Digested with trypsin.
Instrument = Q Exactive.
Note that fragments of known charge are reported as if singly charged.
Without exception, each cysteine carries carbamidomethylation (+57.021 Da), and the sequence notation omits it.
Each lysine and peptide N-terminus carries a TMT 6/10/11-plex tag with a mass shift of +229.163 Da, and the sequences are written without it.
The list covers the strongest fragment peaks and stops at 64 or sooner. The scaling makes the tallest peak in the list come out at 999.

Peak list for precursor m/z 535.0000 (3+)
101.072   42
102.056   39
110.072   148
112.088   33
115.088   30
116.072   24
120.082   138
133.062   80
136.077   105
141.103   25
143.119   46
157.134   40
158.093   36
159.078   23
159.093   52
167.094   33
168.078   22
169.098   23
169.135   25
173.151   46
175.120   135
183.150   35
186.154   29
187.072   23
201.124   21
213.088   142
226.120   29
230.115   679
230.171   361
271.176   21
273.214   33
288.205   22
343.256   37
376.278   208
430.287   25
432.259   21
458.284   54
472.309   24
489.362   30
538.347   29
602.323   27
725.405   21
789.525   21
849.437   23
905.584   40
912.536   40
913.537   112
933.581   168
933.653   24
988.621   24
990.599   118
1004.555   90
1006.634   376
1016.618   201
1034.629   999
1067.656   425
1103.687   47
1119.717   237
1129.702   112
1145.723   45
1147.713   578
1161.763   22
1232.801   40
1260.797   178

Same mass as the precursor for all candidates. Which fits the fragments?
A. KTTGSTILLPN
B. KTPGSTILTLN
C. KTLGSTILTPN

A

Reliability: firm
Assigned peaks:
m/z 133.06: y1
m/z 230.12: y2
m/z 789.53: b3
m/z 933.58: b5
m/z 1034.63: b6
m/z 1147.71: b7
m/z 1260.80: b8
m/z 213.09: y2-NH3
m/z 458.28: b5-H2O++
m/z 1016.62: b6-H2O
m/z 1129.70: b7-H2O
m/z 905.58: a5
m/z 1006.63: a6
m/z 1119.72: a7
m/z 1232.80: a8
m/z 159.08: int. TG
m/z 230.17: whole tag